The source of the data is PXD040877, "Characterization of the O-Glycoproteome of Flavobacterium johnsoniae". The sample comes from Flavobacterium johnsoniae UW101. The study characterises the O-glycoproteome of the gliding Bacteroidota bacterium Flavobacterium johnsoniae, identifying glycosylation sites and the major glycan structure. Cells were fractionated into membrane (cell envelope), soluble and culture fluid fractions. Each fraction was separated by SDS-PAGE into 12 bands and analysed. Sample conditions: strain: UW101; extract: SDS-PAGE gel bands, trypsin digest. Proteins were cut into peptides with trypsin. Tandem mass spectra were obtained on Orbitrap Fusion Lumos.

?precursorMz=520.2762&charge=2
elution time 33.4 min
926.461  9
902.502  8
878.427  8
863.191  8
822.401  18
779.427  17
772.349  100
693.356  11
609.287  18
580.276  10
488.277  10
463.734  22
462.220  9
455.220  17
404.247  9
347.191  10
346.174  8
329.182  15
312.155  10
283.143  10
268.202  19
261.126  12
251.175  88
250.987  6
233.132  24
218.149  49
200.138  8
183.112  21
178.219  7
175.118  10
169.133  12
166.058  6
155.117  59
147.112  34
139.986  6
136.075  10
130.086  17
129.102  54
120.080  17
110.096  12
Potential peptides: unassigned
Observed mass: 1038.538 Da